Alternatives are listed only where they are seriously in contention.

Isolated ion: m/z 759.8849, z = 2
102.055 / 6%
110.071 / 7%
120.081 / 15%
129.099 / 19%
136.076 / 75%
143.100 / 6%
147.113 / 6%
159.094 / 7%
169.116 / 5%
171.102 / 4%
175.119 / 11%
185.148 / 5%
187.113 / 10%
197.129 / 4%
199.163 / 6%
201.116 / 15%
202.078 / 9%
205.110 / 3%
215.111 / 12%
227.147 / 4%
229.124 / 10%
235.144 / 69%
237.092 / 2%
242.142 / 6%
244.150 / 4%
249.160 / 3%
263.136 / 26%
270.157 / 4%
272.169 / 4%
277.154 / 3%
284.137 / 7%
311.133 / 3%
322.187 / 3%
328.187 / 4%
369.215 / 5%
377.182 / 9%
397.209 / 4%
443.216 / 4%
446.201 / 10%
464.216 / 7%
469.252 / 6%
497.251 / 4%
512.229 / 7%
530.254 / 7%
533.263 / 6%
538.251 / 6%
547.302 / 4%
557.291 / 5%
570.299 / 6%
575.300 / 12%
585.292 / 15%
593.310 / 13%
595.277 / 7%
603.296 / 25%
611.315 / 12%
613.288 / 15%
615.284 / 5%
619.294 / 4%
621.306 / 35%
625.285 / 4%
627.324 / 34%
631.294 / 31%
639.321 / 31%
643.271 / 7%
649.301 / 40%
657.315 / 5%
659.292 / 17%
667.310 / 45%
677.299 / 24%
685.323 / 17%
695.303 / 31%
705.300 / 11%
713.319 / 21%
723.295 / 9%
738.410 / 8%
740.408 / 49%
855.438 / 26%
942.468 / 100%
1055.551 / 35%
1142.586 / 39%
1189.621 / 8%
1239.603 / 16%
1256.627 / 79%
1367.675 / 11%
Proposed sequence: YVNSLSDLGTFFR
Confidence: firm
Not ruled out: none in contention
Molecular formula: C70H103N17O21; Precursor mass error: +2.5 ppm; Share of listed intensity explained: 47%; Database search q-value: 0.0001; Precursor neutral mass: 1517.755 Da
Explained peaks: 120.081 = Imm-F, 136.076 = Imm-Y, 175.119 = y1, 235.144 = a2, 263.136 = b2, 322.187 = y2, 377.182 = b3, 446.201 = b4-H2O, 464.216 = b4, 469.252 = y3, 570.299 = y4, 627.324 = y5, 740.408 = y6, 855.438 = y7, 942.468 = y8, 1055.551 = y9, 1142.586 = y10, 1239.603 = y11-NH3, 1256.627 = y11

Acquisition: The digesting enzyme was trypsin.